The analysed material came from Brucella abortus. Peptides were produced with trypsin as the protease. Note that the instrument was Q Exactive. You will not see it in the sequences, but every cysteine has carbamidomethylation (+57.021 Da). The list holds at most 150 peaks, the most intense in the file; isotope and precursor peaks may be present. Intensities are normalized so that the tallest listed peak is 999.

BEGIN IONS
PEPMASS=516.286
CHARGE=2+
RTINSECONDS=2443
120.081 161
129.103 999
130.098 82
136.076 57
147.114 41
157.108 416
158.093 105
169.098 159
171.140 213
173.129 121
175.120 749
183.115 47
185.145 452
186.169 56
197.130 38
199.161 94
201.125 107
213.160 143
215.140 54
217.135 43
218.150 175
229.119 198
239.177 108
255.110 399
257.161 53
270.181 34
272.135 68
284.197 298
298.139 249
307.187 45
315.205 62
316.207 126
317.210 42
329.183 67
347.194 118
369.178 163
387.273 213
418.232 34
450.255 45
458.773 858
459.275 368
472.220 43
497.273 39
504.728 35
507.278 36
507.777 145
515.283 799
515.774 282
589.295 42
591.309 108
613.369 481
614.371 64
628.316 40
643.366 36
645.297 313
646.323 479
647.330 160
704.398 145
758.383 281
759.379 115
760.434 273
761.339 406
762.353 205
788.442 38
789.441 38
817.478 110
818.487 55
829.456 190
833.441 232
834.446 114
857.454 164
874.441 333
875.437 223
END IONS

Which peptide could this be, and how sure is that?
1) DRFPELVR	99%

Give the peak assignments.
[(120.081, "F immonium"), (157.108, "y1-H2O"), (158.093, "y1-NH3"), (175.120, "y1"), (255.110, "b2-NH3"), (257.161, "y2-NH3"), (272.135, "b2"), (307.187, "y5^2"), (387.273, "y3"), (450.255, "y7-NH3^2"), (458.773, "y7^2"), (459.275, "y7^2 M+1"), (507.278, "prec-H2O^2"), (507.777, "prec-NH3^2"), (613.369, "y5"), (614.371, "y5 M+1"), (645.297, "b5"), (758.383, "b6"), (759.379, "b6 M+1"), (760.434, "y6"), (829.456, "a7"), (857.454, "b7")]